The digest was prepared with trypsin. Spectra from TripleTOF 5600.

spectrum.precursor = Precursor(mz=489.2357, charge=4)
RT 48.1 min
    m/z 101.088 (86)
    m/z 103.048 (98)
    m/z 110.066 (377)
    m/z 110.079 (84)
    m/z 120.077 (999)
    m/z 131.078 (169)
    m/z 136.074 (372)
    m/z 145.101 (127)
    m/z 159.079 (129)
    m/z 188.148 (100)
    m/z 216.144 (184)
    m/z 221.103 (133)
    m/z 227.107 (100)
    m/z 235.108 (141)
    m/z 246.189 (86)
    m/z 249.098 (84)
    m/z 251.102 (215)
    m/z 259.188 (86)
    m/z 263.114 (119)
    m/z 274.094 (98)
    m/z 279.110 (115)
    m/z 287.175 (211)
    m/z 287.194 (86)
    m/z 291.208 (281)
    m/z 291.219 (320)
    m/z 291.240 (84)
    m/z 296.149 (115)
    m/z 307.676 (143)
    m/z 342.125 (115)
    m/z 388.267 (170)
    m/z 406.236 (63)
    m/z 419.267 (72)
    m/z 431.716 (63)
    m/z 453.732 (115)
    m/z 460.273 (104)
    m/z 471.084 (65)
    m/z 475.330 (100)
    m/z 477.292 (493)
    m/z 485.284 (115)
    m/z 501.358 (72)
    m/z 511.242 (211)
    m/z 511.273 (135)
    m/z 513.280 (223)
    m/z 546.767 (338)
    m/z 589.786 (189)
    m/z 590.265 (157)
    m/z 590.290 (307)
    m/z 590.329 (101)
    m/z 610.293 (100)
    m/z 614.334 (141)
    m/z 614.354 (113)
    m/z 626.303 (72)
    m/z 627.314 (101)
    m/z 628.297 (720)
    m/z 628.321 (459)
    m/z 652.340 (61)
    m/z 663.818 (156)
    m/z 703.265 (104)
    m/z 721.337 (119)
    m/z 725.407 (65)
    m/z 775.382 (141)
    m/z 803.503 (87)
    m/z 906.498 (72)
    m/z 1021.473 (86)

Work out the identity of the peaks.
{"y1 +K[iTRAQ4plex]": 291.219, "y2 +W": 477.292, "y3 +H": 614.354, "y3++": 307.676, "y5++ +YE": 453.732, "y6 +D": 1021.473, "y6++": 511.242, "y7++ +A": 546.767, "y8++ +S": 590.290, "y9++ +F": 663.818, "y10++ +D": 721.337, "b1 +[iTRAQ4plex]-A": 216.144, "b4 +APE": 513.280, "b5 +D": 628.297, "b6 +F": 775.382, "y2-NH3": 460.273, "b5-H2O": 610.293, "a2": 259.188, "a4": 485.284, "Y immonium": 136.074}

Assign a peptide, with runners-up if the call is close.
[iTRAQ4plex]-AAPEDFSADYEHWK[iTRAQ4plex], 0.99

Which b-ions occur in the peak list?
b1, b4, b5 and b6.

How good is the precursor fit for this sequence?
The theoretical m/z is 489.2360, which gives an error of -0.6 ppm.

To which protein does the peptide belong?
Probable methyltransferase PMT26 (At5g64030, Q8L7V3), residues 646 to 659; number of other genes with the same peptide: 4.

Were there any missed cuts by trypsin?
None present.